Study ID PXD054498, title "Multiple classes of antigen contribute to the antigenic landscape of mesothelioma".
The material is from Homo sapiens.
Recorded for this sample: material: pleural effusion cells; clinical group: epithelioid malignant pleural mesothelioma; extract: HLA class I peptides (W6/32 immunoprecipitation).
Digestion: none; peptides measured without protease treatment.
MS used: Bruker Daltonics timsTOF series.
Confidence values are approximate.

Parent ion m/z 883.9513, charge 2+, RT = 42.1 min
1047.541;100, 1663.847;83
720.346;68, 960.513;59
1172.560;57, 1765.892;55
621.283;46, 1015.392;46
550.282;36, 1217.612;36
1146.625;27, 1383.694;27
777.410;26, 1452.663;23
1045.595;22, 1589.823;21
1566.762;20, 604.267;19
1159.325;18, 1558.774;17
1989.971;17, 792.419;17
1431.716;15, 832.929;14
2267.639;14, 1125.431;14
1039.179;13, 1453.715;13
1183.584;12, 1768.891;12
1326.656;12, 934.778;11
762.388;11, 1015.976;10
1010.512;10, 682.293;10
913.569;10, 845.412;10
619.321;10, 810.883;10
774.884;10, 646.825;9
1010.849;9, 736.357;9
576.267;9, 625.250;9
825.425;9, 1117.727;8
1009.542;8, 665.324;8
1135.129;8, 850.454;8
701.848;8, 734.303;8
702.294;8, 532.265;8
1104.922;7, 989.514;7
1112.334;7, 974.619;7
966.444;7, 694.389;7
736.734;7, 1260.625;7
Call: TDYQLVSPAKNPSSLF
How sure: very likely, 90%
Mods: none; Elemental formula: C80H123N19O26; Calculated monoisotopic mass: 1765.8887 Da; Precursor error: -0.3 ppm; Share of listed intensity explained: 37%; Cleavages seen: 6 of 15; Protein: ATP-dependent RNA helicase DDX24 (DDX24, Q9GZR7); Residues: 54-69; Neutral mass: 1765.888 Da; Residues whose order the peaks leave open: T1-Y3, Q4-L5, P8-A9, K10-N11, P12-F16
Assignments:
| m/z | ion |
|---|---|
| 1047.541 | y10 |
| 720.346 | b6 |
| 960.513 | y9 |
| 621.283 | b5 |
| 550.282 | y5 |
| 1217.612 | b11 |
| 1146.625 | y11 |
| 1383.694 | b13-H2O |
| 604.267 | b5-NH3 |
| 792.419 | y7 |
| 736.357 | b14-NH3++ |
| 532.265 | y5-H2O |
| 694.389 | y13++ |